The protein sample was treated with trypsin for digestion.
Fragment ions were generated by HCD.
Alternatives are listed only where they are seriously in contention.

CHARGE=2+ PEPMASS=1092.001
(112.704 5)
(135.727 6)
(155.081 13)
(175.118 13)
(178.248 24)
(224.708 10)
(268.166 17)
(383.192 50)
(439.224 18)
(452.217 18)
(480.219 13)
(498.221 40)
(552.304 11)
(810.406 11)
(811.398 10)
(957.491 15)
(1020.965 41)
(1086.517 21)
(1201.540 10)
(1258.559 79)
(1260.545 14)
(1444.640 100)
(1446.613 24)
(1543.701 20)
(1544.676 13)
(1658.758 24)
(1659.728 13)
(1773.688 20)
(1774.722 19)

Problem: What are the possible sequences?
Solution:
* AAPGLDDVWGDEFEELYTR: 99%

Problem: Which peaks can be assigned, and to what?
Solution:
1444.640 y11+
1258.559 y10+
383.192 internal PGLD
1020.965 y17++
498.221 internal PGLDD
1658.758 y13+
1086.517 y8+
1543.701 y12+
439.224 y3+
268.166 internal PGL
175.118 y1+
155.081 internal PG
552.304 y4+
810.406 y6+
1201.540 y9+

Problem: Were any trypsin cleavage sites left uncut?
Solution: It has none.

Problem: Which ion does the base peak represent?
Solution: That peak, m/z 1444.640, is y11+: the last 11 residues (WGDEFEELYTR), charge 1+.

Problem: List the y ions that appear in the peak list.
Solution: y1, y3, y4, y6, y8, y9, y10, y11, y12, y13 and y17.

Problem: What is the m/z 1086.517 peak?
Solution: Peak m/z 1086.517 -> y8+: the last 8 residues (EFEELYTR), charge 1+.